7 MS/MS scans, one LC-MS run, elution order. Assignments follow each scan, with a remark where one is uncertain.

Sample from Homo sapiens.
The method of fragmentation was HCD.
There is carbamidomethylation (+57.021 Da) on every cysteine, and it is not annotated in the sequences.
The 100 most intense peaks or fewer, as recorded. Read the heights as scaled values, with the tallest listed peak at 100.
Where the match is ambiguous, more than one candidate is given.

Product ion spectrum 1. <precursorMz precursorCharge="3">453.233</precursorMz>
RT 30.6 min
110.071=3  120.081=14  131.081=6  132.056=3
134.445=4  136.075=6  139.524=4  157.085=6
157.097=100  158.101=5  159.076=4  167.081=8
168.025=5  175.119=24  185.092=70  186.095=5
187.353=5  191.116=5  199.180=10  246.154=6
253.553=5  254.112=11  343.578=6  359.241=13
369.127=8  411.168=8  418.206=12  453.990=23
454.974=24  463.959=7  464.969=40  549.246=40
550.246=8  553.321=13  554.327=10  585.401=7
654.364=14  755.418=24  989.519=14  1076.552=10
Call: PSPSSFTTGHLAR
Conf.: 0.99
Fragment annotation: 157.097 is a2, 185.092 is b2, 175.119 is y1, 755.418 is y7, 989.519 is y9, 654.364 is y6, 120.081 is immonium F, 553.321 is y5, 359.241 is y3, 1076.552 is y10, 167.081 is b2-H2O, 246.154 is y2, 131.081 is int(TG-CO), 186.095 is b2 13C, 158.101 is a2 13C, 159.076 is int(TG), 110.071 is immonium H

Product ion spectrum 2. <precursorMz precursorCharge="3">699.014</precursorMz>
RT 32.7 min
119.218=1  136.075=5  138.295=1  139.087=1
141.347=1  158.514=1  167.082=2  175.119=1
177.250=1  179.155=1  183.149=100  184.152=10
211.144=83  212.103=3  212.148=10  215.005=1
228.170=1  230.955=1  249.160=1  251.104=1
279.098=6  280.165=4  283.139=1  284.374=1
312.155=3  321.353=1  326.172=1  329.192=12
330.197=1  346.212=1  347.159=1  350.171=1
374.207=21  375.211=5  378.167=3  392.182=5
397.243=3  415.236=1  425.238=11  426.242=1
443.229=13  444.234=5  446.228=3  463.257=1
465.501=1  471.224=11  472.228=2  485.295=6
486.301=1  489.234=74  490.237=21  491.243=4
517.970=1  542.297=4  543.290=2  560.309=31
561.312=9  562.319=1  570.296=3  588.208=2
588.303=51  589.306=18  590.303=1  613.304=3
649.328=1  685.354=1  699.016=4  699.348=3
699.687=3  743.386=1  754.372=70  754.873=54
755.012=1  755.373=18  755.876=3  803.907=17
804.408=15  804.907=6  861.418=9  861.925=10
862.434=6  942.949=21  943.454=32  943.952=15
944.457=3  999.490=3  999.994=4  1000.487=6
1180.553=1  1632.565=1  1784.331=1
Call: PLYDVPNASGGQAGGPQ(deam)RPGR
Conf.: 0.55
Close rivals: PLYDVPNASGGQ(deam)AGGPQRPGR (0.40)
Fragment annotation for the first candidate: 183.149 is a2, 211.144 is b2, 489.234 is b4, 754.372 is y16 2+, 754.873 is y16 2+ 13C, 588.303 is b5, 943.454 is y19 2+ 13C, 560.309 is a5, 490.237 is b4 13C, 942.949 is y19 2+, 374.207 is b3, 755.373 is y16 2+ 13C2, 589.306 is b5 13C, 803.907 is y17 2+, 943.952 is y19 2+ 13C2, 804.408 is y17 2+ 13C, 329.192 is y3, 471.224 is b4-H2O, 861.925 is y18 2+ 13C, 184.152 is a2 13C, 212.148 is b2 13C, 561.312 is a5 13C, 861.418 is y18 2+, 804.907 is y17 2+ 13C2, 485.295 is y4, 1000.487 is y20 2+ 13C2, 862.434 is y18 2+ 13C2, 279.098 is int(YD), 136.075 is immonium Y, 392.182 is int(LYD), 375.211 is b3 13C, 491.243 is b4 13C2, 999.994 is y20 2+ 13C, 699.016 is p 3+, 699.348 is p 3+ 13C, 613.304 is y13 2+, 999.490 is y20 2+, 570.296 is b5-H2O, 755.876 is y16 2+ 13C3, 378.167 is int(YDV), 944.457 is y19 2+ 13C3, 212.103 is int(PN), 699.687 is p 3+ 13C2, 312.155 is int(DVP), 472.228 is b4-H2O 13C, 685.354 is b6, 562.319 is a5 13C2, 283.139 is int(PNA), 330.197 is y3 13C, 486.301 is y4 13C, 175.119 is y1, 346.212 is a3, 251.104 is int(YD-CO)

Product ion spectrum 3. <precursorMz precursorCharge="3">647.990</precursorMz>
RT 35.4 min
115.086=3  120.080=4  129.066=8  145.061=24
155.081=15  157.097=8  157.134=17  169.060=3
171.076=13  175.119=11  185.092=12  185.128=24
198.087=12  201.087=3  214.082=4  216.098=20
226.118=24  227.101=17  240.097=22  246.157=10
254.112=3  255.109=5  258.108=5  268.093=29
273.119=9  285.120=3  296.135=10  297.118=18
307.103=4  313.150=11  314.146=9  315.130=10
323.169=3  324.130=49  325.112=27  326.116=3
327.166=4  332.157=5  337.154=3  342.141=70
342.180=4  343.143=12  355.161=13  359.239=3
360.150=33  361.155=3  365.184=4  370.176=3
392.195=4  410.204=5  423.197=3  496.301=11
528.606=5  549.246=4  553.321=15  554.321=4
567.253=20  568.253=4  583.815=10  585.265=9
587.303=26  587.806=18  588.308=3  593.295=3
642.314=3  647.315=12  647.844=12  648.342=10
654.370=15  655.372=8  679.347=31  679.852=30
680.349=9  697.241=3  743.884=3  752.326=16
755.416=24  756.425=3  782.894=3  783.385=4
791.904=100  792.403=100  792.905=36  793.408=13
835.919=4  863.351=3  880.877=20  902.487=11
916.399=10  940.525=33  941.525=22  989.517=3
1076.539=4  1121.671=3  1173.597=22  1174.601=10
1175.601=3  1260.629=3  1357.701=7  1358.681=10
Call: SGAGSPGAPSPSSFTTGHLAR
Conf.: 0.90
Fragment annotation: 791.904 is y16 2+, 792.403 is y16 2+ 13C, 342.141 is b5-H2O, 792.905 is y16 2+ 13C2, 360.150 is b5, 679.347 is y13 2+, 679.852 is y13 2+ 13C, 587.303 is y11 2+, 226.118 is int(PGA), 145.061 is b2, 185.128 is int(LA), 755.416 is y7, 1173.597 is y11, 216.098 is b3, 567.253 is b8-H2O, 587.806 is y11 2+ 13C, 157.134 is int(LA-CO), 155.081 is int(PG), 553.321 is y5, 654.370 is y6, 793.408 is y16 2+ 13C3, 185.092 is int(SP), 343.143 is b5-H2O 13C, 198.087 is b3-H2O, 902.487 is y8, 496.301 is y4, 313.150 is int(AGSP), 175.119 is y1, 1174.601 is y11 13C, 246.157 is y2, 296.135 is int(TGH), 585.265 is b8, 273.119 is b4, 680.349 is y13 2+ 13C2, 157.097 is int(SP-CO), 655.372 is y6 13C, 129.066 is int(GA), 1357.701 is y13, 255.109 is b4-H2O, 332.157 is a5, 410.204 is int(PGAPS), 568.253 is b8-H2O 13C, 554.321 is y5 13C, 1076.539 is y10, 783.385 is y16-NH3 2+, 120.080 is immonium F, 361.155 is b5 13C, 756.425 is y7 13C, 1175.601 is y11 13C2, 642.314 is p-NH3 3+, 359.239 is y3, 782.894 is y16-H2O 2+, 1260.629 is y12, 323.169 is int(PGAP), 588.308 is y11 2+ 13C2, 989.517 is y9

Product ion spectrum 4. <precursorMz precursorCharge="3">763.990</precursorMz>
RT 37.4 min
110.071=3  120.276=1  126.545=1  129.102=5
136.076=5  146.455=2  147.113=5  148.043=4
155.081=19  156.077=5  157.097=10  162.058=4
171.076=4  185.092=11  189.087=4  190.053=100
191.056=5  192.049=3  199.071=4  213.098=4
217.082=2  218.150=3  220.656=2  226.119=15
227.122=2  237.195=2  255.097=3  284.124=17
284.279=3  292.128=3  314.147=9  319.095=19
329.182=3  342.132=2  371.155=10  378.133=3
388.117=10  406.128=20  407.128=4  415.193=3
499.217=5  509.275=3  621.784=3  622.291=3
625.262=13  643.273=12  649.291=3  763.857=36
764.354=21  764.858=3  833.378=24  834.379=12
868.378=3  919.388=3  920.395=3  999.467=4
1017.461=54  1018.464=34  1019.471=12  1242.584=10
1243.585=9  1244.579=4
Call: (ac)-M(ox)ESPGESGAGSPGAPSPSSFTTGH
Conf.: 0.90
Fragment annotation: 190.053 is b1, 1017.461 is y10, 1018.464 is y10 13C, 833.378 is y8, 406.128 is b3, 319.095 is b2, 155.081 is int(PG), 284.124 is int(PGE), 226.119 is int(PGA), 834.379 is y8 13C, 1019.471 is y10 13C2, 185.092 is int(SP), 371.155 is int(ESPG), 157.097 is int(SP-CO), 388.117 is b3-H2O, 1242.584 is y13, 1243.585 is y13 13C, 314.147 is y3, 156.077 is y1, 191.056 is b1 13C, 499.217 is int(PGESGA), 189.087 is int(ES-CO), 162.058 is a1, 407.128 is b3 13C, 213.098 is y2, 1244.579 is y13 13C2, 199.071 is int(ES-H2O), 649.291 is y6, 255.097 is b2-CH4SO, 110.071 is immonium H, 621.784 is y13 2+, 378.133 is a3, 415.193 is y4, 622.291 is y13 2+ 13C, 217.082 is int(ES), 342.132 is b3-CH4SO, 227.122 is int(PGA) 13C

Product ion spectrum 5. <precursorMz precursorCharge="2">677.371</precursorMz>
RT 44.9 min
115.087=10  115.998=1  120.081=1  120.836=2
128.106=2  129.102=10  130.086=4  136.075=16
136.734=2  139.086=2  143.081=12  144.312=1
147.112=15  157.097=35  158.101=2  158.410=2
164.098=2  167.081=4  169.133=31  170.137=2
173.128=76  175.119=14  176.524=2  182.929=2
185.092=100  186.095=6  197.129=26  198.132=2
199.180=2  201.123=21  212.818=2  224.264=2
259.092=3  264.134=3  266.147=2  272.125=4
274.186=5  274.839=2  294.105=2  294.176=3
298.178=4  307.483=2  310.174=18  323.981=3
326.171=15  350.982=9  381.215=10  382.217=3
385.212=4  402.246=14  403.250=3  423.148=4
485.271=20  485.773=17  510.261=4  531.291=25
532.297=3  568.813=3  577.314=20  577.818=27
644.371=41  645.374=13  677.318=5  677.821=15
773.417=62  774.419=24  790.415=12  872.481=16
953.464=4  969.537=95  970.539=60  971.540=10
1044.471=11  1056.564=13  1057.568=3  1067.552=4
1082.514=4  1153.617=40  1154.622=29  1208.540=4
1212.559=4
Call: SLPSPVELEQVR
Conf.: 0.99
Fragment annotation: 185.092 is int(PS), 969.537 is y8, 173.128 is a2, 773.417 is y6, 970.539 is y8 13C, 644.371 is y5, 1153.617 is y10, 157.097 is int(PS-CO), 169.133 is int(PV-CO), 1154.622 is y10 13C, 577.818 is y10 2+ 13C, 197.129 is int(PV), 531.291 is y4, 774.419 is y6 13C, 201.123 is b2, 577.314 is y10 2+, 485.271 is y8 2+, 485.773 is y8 2+ 13C, 872.481 is y7, 326.171 is int(PVE), 175.119 is y1, 402.246 is y3, 645.374 is y5 13C, 1056.564 is y9, 971.540 is y8 13C2, 381.215 is int(PSPV), 186.095 is int(PS) 13C, 274.186 is y2, 167.081 is int(PS-H2O), 385.212 is b4, 298.178 is b3, 1057.568 is y9 13C, 403.250 is y3 13C, 532.297 is y4 13C, 382.217 is int(PSPV) 13C, 158.101 is int(PS-CO) 13C, 170.137 is int(PV-CO) 13C, 198.132 is int(PV) 13C

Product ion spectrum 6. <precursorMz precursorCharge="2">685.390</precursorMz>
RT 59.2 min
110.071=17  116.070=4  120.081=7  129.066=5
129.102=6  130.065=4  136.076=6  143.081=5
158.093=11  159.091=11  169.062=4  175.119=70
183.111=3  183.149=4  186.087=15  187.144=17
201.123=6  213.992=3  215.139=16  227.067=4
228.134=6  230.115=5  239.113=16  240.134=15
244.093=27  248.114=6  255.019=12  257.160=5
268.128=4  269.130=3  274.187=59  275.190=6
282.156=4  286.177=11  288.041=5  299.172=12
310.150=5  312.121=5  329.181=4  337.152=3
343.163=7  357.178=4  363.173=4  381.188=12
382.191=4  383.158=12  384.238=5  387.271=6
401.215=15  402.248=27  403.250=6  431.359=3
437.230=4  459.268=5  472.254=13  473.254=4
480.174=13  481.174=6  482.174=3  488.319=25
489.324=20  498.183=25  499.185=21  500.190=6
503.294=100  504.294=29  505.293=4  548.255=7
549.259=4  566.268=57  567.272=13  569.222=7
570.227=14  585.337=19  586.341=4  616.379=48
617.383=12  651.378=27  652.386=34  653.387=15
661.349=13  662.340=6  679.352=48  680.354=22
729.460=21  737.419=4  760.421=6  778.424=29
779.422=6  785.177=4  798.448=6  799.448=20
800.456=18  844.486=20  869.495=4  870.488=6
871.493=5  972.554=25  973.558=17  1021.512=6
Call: GQLVQDLLTQVR
Conf.: 0.99
Fragment annotation: 503.294 is y4, 175.119 is y1, 274.187 is y2, 616.379 is y5, 504.294 is y4 13C, 402.248 is y3, 972.554 is y8, 729.460 is y6, 844.486 is y7, 973.558 is y8 13C, 186.087 is b2, 617.383 is y5 13C, 299.172 is b3, 158.093 is a2, 343.163 is int(VQD), 275.190 is y2 13C, 403.250 is y3 13C, 384.238 is y3-H2O, 257.160 is y2-NH3, 505.293 is y4 13C2, 169.062 is b2-NH3, 357.178 is int(QDL), 329.181 is int(TQV)

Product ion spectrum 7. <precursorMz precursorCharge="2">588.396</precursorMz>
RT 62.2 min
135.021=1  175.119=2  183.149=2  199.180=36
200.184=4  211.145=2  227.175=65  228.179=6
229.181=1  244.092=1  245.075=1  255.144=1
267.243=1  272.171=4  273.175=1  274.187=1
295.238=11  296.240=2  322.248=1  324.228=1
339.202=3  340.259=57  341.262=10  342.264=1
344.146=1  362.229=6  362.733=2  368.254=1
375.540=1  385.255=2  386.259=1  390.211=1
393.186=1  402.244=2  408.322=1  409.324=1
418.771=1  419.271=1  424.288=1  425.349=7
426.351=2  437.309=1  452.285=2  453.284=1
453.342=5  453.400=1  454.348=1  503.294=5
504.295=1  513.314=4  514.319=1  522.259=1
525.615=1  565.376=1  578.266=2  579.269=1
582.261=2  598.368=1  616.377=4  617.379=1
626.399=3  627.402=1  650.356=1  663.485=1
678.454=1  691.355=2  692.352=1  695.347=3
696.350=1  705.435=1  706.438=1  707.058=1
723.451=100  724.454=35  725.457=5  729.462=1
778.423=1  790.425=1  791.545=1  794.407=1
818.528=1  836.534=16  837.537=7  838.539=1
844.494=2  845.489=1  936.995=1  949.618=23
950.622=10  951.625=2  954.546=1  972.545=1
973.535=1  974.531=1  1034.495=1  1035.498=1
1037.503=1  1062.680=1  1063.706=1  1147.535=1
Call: ILLLPLQLPR
Conf.: 0.99
Fragment annotation: 723.451 is y6, 227.175 is b2, 340.259 is b3, 199.180 is a2, 724.454 is y6 13C, 949.618 is y8, 836.534 is y7, 950.622 is y8 13C, 341.262 is b3 13C, 837.537 is y7 13C, 425.349 is a4, 228.179 is b2 13C, 362.229 is y6 2+, 453.342 is b4, 725.457 is y6 13C2, 272.171 is y2, 513.314 is y4, 200.184 is a2 13C, 626.399 is y5, 339.202 is int(PLQ), 385.255 is y3, 175.119 is y1, 951.625 is y8 13C2, 183.149 is int(LP-CO), 211.145 is int(LP), 452.285 is int(LPLQ), 362.733 is y6 2+ 13C, 426.351 is a4 13C, 418.771 is y7 2+, 454.348 is b4 13C, 838.539 is y7 13C2, 627.402 is y5 13C, 342.264 is b3 13C2, 514.319 is y4 13C, 453.284 is int(LPLQ) 13C, 419.271 is y7 2+ 13C, 255.144 is y2-NH3, 324.228 is int(LLP), 791.545 is b7, 229.181 is b2 13C2, 437.309 is int(LLLP), 663.485 is b6, 273.175 is y2 13C, 322.248 is b3-H2O, 386.259 is y3 13C